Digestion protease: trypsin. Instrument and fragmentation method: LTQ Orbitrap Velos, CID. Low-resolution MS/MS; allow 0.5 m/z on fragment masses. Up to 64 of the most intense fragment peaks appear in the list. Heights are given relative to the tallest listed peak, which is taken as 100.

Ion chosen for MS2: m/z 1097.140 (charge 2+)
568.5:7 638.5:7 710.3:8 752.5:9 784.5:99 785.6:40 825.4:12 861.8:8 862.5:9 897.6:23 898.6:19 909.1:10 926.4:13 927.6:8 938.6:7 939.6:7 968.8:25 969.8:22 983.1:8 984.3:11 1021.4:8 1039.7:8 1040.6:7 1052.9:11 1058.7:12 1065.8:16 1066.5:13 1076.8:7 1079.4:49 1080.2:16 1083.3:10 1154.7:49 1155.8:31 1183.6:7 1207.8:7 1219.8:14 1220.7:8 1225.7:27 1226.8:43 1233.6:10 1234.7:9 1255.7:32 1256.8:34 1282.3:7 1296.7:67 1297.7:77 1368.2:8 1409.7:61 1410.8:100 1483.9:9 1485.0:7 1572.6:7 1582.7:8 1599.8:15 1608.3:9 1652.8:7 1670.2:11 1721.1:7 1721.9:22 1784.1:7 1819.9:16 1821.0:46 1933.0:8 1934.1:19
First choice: ALLIIADDITGEALPTLVLNK (near certain, 99%)
Mods: none
Theoretical neutral mass: 2192.2668 Da
Backbone bonds with an ion: 10 of 20
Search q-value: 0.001
Annotated peaks: 568.5 (y5-18), 710.3 (b7), 784.5 (y7), 785.6 (y7 isotope), 825.4 (b8), 897.6 (y8), 938.6 (b9), 968.8 (y9), 1039.7 (b10), 1052.9 (y20-18(2+)), 1154.7 (y11), 1155.8 (y11 isotope), 1225.7 (b12), 1255.7 (y12), 1296.7 (b13), 1409.7 (b14), 1483.9 (y14), 1485.0 (y14 isotope), 1652.8 (y16-17), 1721.1 (b17), 1819.9 (b18), 1933.0 (b19)